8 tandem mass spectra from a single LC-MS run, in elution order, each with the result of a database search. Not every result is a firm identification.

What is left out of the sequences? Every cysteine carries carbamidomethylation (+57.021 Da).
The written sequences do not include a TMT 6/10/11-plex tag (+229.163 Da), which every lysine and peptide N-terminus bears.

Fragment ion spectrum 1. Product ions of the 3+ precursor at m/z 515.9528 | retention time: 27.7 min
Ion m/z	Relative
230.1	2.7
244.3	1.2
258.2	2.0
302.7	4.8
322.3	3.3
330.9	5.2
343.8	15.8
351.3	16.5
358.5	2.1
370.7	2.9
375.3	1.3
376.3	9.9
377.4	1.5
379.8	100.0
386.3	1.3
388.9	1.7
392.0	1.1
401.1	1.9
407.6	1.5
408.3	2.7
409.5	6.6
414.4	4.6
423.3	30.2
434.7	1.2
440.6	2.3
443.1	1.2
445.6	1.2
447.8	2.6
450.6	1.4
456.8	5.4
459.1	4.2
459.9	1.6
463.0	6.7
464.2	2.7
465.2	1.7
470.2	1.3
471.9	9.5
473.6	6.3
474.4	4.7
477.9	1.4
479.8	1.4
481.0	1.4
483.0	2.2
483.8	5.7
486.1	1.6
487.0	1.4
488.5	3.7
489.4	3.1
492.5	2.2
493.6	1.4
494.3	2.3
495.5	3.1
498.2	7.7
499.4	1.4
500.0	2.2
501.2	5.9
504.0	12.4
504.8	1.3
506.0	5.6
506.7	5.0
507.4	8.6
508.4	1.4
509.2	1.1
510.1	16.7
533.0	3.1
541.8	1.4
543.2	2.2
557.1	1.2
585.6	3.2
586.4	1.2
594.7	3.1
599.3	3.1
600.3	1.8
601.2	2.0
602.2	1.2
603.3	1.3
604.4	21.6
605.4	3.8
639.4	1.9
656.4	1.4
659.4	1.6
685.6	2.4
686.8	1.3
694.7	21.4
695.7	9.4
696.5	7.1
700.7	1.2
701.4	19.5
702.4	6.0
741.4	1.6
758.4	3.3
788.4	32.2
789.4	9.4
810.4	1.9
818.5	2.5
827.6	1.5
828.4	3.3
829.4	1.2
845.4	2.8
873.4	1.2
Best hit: REQDSPPMK
Probability correct: 0.99
Modified residues: only the fixed ones; Precursor mass error: -1.3 ppm; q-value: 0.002; Protein match: Reticulon-1 (Rtn1, Q8K0T0)
Ion assignments: 379.8 [b4++], 788.4 [y5], 423.3 [b5++], 604.4 [y3], 701.4 [y4], 510.1 [p-H2O+++], 351.3 [y4++], 376.3 [y1], 471.9 [b6++], 789.4 [y5 isotope], 507.4 [y2], 702.4 [y4 isotope], 605.4 [y3 isotope], 758.4 [b4], 845.4 [b5], 377.4 [y1 isotope], 508.4 [y2 isotope]

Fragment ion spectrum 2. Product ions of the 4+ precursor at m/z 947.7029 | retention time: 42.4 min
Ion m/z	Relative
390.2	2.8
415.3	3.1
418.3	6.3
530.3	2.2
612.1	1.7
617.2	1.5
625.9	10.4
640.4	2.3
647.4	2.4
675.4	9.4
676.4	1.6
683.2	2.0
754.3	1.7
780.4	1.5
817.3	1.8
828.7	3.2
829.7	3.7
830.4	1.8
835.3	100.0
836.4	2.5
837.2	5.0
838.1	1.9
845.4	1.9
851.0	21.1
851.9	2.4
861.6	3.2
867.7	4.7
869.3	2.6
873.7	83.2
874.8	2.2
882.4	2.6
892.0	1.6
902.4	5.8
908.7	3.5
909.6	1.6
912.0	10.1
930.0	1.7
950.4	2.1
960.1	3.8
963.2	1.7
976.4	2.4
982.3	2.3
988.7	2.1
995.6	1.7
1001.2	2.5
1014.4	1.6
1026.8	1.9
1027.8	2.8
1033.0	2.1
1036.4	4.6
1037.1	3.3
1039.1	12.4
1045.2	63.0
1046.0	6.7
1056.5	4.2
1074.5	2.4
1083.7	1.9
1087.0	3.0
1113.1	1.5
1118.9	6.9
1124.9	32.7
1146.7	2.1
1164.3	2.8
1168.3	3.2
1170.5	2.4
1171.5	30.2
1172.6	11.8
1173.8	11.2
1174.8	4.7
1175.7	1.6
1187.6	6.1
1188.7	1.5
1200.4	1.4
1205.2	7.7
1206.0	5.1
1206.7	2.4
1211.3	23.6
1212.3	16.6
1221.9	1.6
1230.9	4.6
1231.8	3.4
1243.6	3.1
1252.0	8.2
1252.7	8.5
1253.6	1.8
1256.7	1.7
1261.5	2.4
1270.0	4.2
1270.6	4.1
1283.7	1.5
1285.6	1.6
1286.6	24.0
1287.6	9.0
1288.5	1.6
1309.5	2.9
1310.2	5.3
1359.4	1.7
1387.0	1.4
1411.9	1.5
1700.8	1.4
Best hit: GMP(+15.99)GSP(+15.99)GGPGNDGKP(+15.99)GPP(+15.99)GSQGESGRP(+15.99)GPP(+15.99)GPSGPR
Probability correct: 0.65
Ion assignments: 835.3 [y24+++], 873.7 [y25+++], 1045.2 [y22++], 625.9 [y13++], 675.4 [b5], 1252.0 [y24++], 418.3 [b2], 902.4 [b8], 1056.5 [b10], 960.1 [y20++], 390.2 [a2], 1170.5 [b11], 988.7 [y21++], 1146.7 [y12-NH3], 950.4 [y10], 676.4 [b5 isotope]

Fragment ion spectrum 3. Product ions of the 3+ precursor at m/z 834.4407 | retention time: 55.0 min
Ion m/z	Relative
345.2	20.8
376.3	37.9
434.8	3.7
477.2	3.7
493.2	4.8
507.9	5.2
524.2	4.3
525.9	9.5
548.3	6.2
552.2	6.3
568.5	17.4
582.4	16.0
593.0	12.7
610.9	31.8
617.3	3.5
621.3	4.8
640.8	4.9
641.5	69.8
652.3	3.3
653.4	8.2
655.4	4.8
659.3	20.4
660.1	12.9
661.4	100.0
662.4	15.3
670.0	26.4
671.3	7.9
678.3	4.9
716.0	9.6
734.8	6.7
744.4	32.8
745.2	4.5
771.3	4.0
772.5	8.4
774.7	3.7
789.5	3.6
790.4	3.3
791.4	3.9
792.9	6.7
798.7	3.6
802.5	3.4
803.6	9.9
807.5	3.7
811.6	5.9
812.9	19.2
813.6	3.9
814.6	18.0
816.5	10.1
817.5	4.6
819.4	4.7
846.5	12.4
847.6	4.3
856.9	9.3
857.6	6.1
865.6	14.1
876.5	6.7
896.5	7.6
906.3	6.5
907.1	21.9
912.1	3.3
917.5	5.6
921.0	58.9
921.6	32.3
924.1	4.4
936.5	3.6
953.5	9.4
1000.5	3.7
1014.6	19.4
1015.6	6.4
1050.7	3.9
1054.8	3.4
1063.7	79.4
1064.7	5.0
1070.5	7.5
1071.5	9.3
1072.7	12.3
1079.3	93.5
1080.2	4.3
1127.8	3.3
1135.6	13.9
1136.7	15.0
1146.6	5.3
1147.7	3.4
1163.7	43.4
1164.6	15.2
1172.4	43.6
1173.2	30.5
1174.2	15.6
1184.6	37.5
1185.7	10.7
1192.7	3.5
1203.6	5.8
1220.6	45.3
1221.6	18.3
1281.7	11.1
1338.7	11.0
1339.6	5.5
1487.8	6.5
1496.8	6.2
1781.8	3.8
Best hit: DGPRGP(+15.99)AGPIGPP(+15.99)GPAGQP(+15.99)GDK
Probability correct: 0.45
Lower-ranked matches: DGP(+15.99)RGPAGPIGPP(+15.99)GPAGQP(+15.99)GDK 0.30
Too few site-determining ions to place the modification firmly.
Ion assignments under the best match: 661.4 [y4], 1079.3 [y21++], 1063.7 [b21++], 641.5 [y11++], 921.0 [b18++], 1220.6 [b11], 1163.7 [b10], 376.3 [y1], 1184.6 [y10], 744.4 [b14++], 610.9 [b11++], 670.0 [y12++], 345.2 [b1], 659.3 [b12++], 1014.6 [y8], 1221.6 [b11 isotope], 582.4 [b10++], 662.4 [y4 isotope], 1164.6 [b10 isotope], 1135.6 [a10], 593.0 [y10++], 846.5 [y6], 1281.7 [y11], 1338.7 [y12], 1185.7 [y10 isotope], 803.6 [y15++], 716.0 [b13++], 525.9 [b9++], 953.5 [b8], 1071.5 [y9], 856.9 [b17++], 772.5 [y5-NH3], 896.5 [b7], 792.9 [b15++], 1487.8 [b14], 1015.6 [y8 isotope], 548.3 [y3], 1203.6 [b11-NH3], 917.5 [y7], 1339.6 [y12 isotope], 1146.6 [b10-NH3], 507.9 [y8++], 655.4 [b4], 819.4 [b16-H2O++], 924.1 [y18++], 847.6 [y6 isotope], 807.5 [b6-H2O], 789.5 [y5], 936.5 [b8-NH3], 1147.7 [b10-NH3 isotope], 912.1 [b18-H2O++]

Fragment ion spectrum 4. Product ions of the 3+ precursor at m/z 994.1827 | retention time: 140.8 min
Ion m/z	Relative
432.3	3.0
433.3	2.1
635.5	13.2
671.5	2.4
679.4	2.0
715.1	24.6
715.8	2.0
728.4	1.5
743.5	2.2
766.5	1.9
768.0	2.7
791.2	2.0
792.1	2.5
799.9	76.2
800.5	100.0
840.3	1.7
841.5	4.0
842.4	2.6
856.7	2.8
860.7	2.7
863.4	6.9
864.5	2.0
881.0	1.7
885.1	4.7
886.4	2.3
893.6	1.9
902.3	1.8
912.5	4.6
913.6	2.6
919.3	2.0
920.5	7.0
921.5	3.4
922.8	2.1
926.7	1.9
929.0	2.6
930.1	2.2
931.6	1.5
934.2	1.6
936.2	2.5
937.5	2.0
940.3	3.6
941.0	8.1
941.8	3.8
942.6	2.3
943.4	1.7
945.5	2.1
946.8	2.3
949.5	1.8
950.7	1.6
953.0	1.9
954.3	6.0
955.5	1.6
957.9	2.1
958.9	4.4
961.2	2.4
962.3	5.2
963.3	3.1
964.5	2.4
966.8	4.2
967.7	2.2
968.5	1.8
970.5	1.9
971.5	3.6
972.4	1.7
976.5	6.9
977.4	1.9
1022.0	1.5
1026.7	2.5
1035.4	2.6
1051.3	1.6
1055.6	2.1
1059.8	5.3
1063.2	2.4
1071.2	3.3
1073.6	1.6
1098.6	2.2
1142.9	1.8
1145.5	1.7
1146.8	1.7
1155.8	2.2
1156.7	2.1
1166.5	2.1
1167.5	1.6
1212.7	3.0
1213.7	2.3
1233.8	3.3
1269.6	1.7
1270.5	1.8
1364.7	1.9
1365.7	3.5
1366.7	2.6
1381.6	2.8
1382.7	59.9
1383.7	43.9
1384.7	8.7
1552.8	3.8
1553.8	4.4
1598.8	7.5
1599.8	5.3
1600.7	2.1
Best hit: GDIGVGIAGENGLP(+15.99)GP(+15.99)P(+15.99)GPQGPP(+15.99)GYGK
Probability correct: 0.60
Lower-ranked matches: GDIGVGIAGENGLP(+15.99)GPP(+15.99)GP(+15.99)QGPP(+15.99)GYGK 0.10
Too few site-determining ions to place the modification firmly.
Ion assignments under the best match: 799.9 [y14++], 1382.7 [b13], 1383.7 [b13 isotope], 715.1 [y12++], 635.5 [b12++], 1598.8 [y14], 920.5 [y7], 863.4 [y6], 1599.8 [y14 isotope], 885.1 [y16++], 912.5 [b8], 1553.8 [b15 isotope], 841.5 [b7], 1552.8 [b15], 1365.7 [b13-NH3], 921.5 [y7 isotope], 1233.8 [y24++], 1212.7 [b11], 856.7 [y15++], 842.4 [b7 isotope], 1366.7 [b13-NH3 isotope], 913.6 [b8 isotope], 671.5 [b5], 1213.7 [b11 isotope], 743.5 [y13++], 1098.6 [b10], 864.5 [y6 isotope]

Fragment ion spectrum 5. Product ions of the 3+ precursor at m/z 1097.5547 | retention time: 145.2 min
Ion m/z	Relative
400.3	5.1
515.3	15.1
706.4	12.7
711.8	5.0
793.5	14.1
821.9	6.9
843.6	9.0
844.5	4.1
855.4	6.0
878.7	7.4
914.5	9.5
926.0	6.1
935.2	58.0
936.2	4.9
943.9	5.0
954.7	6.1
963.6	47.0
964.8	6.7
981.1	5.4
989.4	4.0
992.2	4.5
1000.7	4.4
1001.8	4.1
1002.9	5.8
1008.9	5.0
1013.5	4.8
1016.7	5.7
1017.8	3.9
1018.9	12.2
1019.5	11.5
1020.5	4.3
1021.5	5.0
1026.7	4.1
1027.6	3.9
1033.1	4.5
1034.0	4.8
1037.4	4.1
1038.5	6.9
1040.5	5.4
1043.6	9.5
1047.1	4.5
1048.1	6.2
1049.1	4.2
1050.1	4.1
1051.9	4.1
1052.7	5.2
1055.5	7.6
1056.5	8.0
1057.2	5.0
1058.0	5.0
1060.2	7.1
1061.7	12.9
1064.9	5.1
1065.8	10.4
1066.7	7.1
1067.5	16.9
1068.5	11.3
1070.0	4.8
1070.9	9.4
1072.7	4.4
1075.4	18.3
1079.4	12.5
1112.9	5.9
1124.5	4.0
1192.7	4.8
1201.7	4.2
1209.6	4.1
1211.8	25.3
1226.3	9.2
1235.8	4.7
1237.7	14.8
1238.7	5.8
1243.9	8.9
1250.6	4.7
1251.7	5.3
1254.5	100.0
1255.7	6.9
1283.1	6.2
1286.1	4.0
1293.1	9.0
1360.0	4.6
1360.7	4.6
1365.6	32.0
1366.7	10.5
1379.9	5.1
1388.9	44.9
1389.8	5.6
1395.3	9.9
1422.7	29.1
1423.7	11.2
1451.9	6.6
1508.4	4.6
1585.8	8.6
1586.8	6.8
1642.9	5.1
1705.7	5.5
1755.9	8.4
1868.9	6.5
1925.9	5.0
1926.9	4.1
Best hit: GLDGP(+15.99)P(+15.99)GPDGLQGP(+15.99)P(+15.99)GP(+15.99)P(+15.99)GTTSVAHGFLITR
Probability correct: 0.60
Lower-ranked matches: GLDGPP(+15.99)GP(+15.99)DGLQGP(+15.99)P(+15.99)GP(+15.99)P(+15.99)GTTSVAHGFLITR 0.15
Too few site-determining ions to place the modification firmly.
Ion assignments under the best match: 935.2 [y18++], 963.6 [y19++], 1388.9 [y28++], 1365.6 [b12], 1422.7 [b13], 1067.5 [b9], 515.3 [b3], 1237.7 [b11], 793.5 [y15++], 706.4 [y6], 1068.5 [b9 isotope], 1423.7 [b13 isotope], 1366.7 [b12 isotope], 1395.3 [b27++], 914.5 [y8], 843.6 [y7], 1293.1 [b25++], 1585.8 [y15], 1755.9 [y17], 878.7 [y17++], 821.9 [y16++], 1586.8 [y15 isotope], 1451.9 [b28++], 1868.9 [y18], 855.4 [b7], 1238.7 [b11 isotope], 1705.7 [b16], 1642.9 [y16], 400.3 [b2], 1925.9 [y19], 1013.5 [y9], 1508.4 [b29++], 1201.7 [y11], 1926.9 [y19 isotope], 1124.5 [b10]

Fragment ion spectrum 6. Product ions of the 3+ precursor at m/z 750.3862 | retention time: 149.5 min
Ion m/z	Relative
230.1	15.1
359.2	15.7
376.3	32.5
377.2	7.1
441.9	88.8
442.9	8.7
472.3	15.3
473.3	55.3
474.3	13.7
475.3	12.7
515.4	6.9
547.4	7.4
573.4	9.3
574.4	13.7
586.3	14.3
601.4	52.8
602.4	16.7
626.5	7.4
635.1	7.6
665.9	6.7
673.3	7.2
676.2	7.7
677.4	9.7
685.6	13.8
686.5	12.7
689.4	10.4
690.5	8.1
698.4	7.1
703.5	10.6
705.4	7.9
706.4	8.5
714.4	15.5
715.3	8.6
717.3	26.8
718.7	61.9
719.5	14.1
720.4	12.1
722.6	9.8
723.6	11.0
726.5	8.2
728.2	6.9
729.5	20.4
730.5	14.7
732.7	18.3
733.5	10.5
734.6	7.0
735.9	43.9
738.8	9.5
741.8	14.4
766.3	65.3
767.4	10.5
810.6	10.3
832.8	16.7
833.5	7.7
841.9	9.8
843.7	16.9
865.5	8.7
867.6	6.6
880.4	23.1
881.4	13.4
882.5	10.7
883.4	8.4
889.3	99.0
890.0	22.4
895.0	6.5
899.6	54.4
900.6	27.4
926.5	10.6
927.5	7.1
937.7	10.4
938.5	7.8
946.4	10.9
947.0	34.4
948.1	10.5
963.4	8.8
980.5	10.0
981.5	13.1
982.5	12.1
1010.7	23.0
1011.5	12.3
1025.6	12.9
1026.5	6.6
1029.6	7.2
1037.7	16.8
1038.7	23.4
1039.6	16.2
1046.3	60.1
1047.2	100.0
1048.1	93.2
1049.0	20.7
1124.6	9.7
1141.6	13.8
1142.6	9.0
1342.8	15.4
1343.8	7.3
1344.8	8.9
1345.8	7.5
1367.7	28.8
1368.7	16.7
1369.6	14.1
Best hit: GADIMYTGTLDCW(+3.99)RK
Probability correct: 0.90
Modified residues: oxidation to kynurenine on W13; Precursor mass error: -0.8 ppm; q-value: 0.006; Protein match: ADP/ATP translocase 1 (Slc25a4, P48962)
Ion assignments: 889.3 [y12++], 441.9 [y4++], 473.3 [b3], 376.3 [y1], 1367.7 [b11], 717.3 [b5], 1038.7 [b8], 880.4 [b6], 1368.7 [b11 isotope], 1039.6 [b8 isotope], 586.3 [b4], 685.6 [y9++], 474.3 [b3 isotope], 881.4 [b6 isotope], 981.5 [b7], 882.5 [y4], 937.7 [b14++ or y13-H2O++], 689.4 [a5], 980.5 [y5-NH3], 722.6 [y3], 865.5 [y4-NH3], 705.4 [y3-NH3], 635.1 [y8++], 377.2 [y1 isotope], 515.4 [y2-NH3]

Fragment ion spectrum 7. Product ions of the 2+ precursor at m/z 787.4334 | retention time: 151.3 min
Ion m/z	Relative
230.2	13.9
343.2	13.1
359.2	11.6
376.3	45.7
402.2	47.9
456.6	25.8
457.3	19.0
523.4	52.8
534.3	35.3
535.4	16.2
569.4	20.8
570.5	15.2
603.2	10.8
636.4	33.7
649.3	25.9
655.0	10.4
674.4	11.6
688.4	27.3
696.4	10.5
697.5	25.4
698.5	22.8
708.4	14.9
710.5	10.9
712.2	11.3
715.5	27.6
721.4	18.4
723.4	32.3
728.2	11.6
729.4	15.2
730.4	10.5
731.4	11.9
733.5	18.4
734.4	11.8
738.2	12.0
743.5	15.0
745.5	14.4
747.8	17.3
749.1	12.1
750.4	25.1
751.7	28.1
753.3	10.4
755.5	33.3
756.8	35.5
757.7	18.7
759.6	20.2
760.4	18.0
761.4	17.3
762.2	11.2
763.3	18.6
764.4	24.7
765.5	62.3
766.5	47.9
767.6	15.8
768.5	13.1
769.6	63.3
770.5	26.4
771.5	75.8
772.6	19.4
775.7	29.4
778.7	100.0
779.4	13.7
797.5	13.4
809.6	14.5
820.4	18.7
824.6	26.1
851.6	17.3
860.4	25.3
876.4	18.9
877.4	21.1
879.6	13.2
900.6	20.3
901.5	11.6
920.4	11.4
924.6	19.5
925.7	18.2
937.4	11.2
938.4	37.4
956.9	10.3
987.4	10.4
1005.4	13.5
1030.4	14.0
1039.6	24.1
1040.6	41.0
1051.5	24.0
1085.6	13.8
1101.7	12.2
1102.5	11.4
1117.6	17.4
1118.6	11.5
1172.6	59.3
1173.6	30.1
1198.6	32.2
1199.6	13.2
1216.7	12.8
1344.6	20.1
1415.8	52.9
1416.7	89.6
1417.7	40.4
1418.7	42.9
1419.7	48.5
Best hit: GDSFNTSLFK
Probability correct: 0.99
Modified residues: only the fixed ones; Precursor mass error: -2.0 ppm; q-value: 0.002; Termini: one end was not made by the enzyme
Ion assignments: 778.7 [p-H2O++], 1172.6 [y8], 523.4 [y2], 402.2 [b2], 376.3 [y1], 938.4 [y6 or b7], 636.4 [y3], 723.4 [y4], 1198.6 [b9], 1173.6 [y8 isotope], 824.6 [y5], 750.4 [b5], 1051.5 [b8], 1085.6 [y7], 1199.6 [b9 isotope], 920.4 [b7-H2O]

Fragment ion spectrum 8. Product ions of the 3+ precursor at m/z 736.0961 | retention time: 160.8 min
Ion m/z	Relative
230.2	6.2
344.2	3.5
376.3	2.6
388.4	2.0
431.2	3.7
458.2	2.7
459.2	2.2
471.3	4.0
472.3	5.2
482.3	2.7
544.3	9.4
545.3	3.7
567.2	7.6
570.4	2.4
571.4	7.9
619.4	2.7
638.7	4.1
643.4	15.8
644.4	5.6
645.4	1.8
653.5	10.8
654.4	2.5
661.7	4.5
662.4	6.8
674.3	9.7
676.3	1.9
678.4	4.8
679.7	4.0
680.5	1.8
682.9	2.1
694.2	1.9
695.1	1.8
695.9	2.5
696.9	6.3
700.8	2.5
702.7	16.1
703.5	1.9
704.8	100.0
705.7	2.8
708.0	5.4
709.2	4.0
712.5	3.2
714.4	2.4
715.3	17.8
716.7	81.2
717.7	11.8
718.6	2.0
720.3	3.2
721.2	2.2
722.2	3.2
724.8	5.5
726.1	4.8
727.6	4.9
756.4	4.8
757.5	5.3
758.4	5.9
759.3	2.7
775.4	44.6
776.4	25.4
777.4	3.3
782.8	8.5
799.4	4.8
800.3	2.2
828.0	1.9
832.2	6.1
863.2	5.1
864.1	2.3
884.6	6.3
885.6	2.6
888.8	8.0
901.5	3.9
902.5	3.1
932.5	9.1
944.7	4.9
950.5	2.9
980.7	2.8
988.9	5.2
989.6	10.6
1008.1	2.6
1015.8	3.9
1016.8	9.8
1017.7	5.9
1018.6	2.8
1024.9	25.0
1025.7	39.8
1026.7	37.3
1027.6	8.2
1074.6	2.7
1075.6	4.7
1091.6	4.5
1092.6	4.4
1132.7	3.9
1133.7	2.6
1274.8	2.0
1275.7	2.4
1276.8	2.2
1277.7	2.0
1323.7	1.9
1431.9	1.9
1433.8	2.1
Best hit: NSLVLQW(+3.99)KPPVYSGR
Probability correct: 0.90
Modified residues: oxidation to kynurenine on W7; Precursor mass error: -0.5 ppm; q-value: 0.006; Protein match: Myomesin-1 (Myom1, Q62234)
Ion assignments: 716.7 [b8++], 775.4 [y7], 776.4 [y7 isotope], 643.4 [b4], 1016.8 [b14++], 544.3 [b3], 782.8 [y11++], 888.8 [y13++], 884.6 [b6], 832.2 [y12++], 644.4 [b4 isotope], 863.2 [b11++], 944.7 [b12++], 726.1 [y10++], 678.4 [y6], 1132.7 [y8], 431.2 [b2], 545.3 [b3 isotope], 344.2 [b1], 1074.6 [b7], 482.3 [y4], 885.6 [b6 isotope], 1133.7 [y8 isotope], 1431.9 [b8]

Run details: Species sampled: Mus musculus. Peptides were produced with trypsin as the protease. Spectra from Orbitrap Fusion Lumos, fragmentation method CID. Low-resolution MS/MS; allow 0.5 m/z on fragment masses.